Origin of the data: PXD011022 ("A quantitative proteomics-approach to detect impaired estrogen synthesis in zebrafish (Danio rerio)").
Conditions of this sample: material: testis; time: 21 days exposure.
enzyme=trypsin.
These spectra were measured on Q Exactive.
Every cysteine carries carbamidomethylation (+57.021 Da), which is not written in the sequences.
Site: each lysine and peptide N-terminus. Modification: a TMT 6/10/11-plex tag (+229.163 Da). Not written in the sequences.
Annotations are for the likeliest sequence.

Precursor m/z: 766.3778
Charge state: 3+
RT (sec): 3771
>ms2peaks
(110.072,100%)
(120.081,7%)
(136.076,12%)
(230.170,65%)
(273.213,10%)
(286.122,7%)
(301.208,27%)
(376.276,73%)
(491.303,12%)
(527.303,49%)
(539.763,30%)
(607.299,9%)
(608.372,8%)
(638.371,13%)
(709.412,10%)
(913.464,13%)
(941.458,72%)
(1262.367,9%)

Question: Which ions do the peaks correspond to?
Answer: 110.072 -> imm H, 120.081 -> imm F, 136.076 -> imm Y, 230.170 -> cleaved tag, 273.213 -> a1, 286.122 -> internal PMG, 301.208 -> b1, 376.276 -> y1, 491.303 -> y2, 527.303 -> b3, 539.763 -> b8²⁺, 638.371 -> y3, 709.412 -> y4, 913.464 -> a7, 941.458 -> b7

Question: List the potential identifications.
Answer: APEPMGEHYFAEAFDK (0.99)

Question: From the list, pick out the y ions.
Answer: y1, y2, y3 and y4.

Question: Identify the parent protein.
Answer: Calnexin (canx, F1QKS4), residues 70 to 85.

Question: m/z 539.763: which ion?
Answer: m/z 539.763 corresponds to b8²⁺, i.e. the first 8 residues (APEPMGEH), charge 2+.

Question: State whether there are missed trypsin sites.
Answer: No missed cleavages.